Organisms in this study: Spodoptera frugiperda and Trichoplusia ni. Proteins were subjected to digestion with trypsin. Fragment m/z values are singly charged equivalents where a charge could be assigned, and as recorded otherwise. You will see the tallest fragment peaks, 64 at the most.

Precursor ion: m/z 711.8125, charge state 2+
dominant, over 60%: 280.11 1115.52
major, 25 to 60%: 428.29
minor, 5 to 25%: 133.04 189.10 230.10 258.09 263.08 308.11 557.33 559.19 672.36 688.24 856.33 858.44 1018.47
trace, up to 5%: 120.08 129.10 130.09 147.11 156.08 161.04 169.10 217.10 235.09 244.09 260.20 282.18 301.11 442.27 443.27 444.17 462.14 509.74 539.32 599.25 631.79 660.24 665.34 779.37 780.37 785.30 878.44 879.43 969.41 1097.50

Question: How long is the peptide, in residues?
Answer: Number of residues: 11.

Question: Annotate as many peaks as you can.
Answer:
147.11,y1 +K
260.20,y2 +I
428.29,y4 +PA
557.33,y5 +E
672.36,y6 +D
858.44,y7 +W
1018.47,y8 +C(cam)
509.74,y8^2
1115.52,y9 +P
631.79,y10^2 +F
308.11,b2 +C(cam)F
129.10,y1-H2O
130.09,y1-NH3
539.32,y5-H2O
1097.50,y9-H2O
133.04,a1
280.11,a2
169.10,PA internal
230.10,PC(cam)-CO internal
258.09,PC(cam) internal
282.18,PAI internal
444.17,PC(cam)W internal
688.24,PC(cam)WDE internal
785.30,PC(cam)WDEP internal
120.08,imm F

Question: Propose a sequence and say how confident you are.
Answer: C(cam)FPC(cam)WDEPAIK (99%)

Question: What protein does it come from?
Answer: Aminopeptidase (LOC118272319, A0A9R0DLI3, Spodoptera frugiperda), residues 229 to 239; the same sequence is also encoded elsewhere (other genes: 2).

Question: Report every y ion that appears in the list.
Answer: y1, y2, y4, y5, y6, y7, y8, y9 and y10.

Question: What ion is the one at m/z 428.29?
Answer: At m/z 428.29 the ion is y4, which denotes the last 4 residues (PAIK), charge 1+.